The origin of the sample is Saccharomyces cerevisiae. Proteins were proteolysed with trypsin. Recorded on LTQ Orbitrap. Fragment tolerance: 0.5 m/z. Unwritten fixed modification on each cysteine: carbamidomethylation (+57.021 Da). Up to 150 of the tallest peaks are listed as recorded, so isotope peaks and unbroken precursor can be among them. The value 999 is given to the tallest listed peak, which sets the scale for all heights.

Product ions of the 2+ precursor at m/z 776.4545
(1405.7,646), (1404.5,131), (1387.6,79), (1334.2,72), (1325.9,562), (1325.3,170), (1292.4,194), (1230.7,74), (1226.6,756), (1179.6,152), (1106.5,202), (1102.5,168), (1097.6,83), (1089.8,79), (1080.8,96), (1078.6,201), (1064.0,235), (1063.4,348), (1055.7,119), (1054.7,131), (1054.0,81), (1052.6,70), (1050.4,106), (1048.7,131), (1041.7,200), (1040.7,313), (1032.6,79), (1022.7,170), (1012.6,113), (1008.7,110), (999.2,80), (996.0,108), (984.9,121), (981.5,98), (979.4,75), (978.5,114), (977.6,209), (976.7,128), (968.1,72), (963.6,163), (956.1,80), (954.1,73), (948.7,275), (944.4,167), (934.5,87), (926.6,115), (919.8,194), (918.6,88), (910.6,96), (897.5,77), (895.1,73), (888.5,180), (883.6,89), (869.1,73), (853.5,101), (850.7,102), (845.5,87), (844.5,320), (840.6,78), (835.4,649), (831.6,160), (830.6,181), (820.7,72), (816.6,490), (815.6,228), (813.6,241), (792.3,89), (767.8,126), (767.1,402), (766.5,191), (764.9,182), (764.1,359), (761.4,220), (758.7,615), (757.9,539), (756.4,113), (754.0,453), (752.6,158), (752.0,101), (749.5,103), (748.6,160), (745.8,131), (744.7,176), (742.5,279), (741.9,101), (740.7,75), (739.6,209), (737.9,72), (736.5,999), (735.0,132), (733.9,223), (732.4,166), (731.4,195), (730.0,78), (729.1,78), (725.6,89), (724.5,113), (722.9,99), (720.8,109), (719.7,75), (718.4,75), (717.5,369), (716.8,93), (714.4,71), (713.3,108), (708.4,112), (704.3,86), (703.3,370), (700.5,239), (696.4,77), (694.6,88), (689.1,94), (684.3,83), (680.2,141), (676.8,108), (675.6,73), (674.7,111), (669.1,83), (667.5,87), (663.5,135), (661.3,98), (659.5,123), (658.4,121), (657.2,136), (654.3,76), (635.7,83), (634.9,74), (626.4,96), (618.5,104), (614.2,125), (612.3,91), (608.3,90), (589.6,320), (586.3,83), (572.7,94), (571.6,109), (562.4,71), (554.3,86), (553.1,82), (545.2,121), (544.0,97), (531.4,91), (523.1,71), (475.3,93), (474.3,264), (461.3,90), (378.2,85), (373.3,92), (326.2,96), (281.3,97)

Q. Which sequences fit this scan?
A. ILVYDLVFDTLIK, 99%

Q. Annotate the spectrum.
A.
  326.2 b3
  373.3 y3
  461.3 a4
  474.3 y4
  475.3 y4 iso1
  586.3 b5-H2O
  589.6 y5
  717.5 b6
  736.5 y6
  767.1 p-H2O++
  816.6 b7
  835.4 y7
  948.7 y8
  963.6 b8
  1063.4 y9
  1078.6 b9
  1179.6 b10
  1226.6 y10
  1325.9 y11
  1405.7 b12